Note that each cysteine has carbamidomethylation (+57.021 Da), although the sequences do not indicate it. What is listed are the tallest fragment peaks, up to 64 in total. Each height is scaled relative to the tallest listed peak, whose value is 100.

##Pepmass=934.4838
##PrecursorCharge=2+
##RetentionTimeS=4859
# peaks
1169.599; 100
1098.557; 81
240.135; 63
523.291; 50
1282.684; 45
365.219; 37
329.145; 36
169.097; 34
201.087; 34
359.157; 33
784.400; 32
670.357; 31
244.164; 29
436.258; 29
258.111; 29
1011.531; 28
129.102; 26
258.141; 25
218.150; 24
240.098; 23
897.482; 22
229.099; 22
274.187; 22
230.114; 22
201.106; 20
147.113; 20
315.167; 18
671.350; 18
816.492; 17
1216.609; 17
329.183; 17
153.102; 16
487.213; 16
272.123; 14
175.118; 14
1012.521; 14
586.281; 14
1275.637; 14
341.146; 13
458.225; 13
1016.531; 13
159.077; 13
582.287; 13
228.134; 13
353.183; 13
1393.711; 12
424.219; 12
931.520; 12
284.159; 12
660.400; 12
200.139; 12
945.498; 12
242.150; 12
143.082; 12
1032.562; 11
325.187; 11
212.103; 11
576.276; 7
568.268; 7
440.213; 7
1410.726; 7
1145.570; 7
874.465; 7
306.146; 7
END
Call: VSAAEQLASNLNFSAFAK
Assignment confidence: 99%
Mods: none
Calculated mass: 1866.9476 Da
Precursor mass error: +2.9 ppm
Explained intensity: 73%
Cleavages seen: 15 of 17
Measured neutral mass: 1866.953 Da
Peak annotations: [(129.102, "y1-H2O"), (143.082, "int AA"), (147.113, "y1"), (159.077, "int SA"), (169.097, "b2-H2O"), (200.139, "y2-H2O"), (201.087, "int AE"), (212.103, "int SAA-H2O"), (218.150, "y2"), (228.134, "int NL"), (230.114, "int SAA"), (240.098, "int EQ-H2O"), (240.135, "b3-H2O"), (242.150, "int QL"), (258.111, "int EQ"), (258.141, "b3"), (272.123, "int AAE"), (306.146, "int FSA"), (315.167, "int SNL"), (329.145, "int AEQ"), (329.183, "b4"), (359.157, "int SAAE"), (365.219, "y3"), (436.258, "y4"), (440.213, "b5-H2O"), (458.225, "b5"), (523.291, "y5"), (568.268, "b6-H2O"), (586.281, "b6"), (670.357, "y6"), (784.400, "y7"), (897.482, "y8"), (1011.531, "y9"), (1098.557, "y10"), (1169.599, "y11"), (1282.684, "y12"), (1393.711, "y13-NH3"), (1410.726, "y13")]

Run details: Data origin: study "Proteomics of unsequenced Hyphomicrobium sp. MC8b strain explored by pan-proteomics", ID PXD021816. Organism(s): Hyphomicrobium sp. MC8b. Sample details: strain: MC8b; material: cells; medium: mineral minimal medium; time: exponential phase; genome: PRJEB40967. Cleaved with trypsin. Analysis was carried out on Q Exactive HF.